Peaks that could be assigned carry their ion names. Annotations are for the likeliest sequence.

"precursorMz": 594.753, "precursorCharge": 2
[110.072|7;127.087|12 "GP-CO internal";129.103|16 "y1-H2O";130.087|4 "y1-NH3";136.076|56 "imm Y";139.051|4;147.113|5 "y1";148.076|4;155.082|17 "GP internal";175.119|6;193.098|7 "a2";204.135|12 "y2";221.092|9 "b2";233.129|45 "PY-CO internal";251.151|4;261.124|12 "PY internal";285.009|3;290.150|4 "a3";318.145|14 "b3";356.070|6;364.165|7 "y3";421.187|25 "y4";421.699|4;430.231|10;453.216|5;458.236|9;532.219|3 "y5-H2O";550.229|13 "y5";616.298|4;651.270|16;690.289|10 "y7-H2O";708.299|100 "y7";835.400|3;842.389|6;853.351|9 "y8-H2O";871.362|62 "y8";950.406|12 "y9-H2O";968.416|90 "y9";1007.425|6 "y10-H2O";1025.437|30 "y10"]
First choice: YGPYGTEGC(cam)GK, 99%
PTMs: carbamidomethylation on C9; Explained intensity: 87%; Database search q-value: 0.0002; Precursor neutral mass: 1187.491 Da

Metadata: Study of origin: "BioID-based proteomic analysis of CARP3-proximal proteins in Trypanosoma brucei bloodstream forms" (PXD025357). The biological source of the sample is Trypanosoma brucei. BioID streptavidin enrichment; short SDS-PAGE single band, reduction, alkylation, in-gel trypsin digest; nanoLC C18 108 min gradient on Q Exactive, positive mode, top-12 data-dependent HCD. Sample details: material: cells; time: bloodstream form. The proteins were cleaved with trypsin. Run on Q Exactive. Fragments with a clear isotope pattern were recalculated as singly charged ions.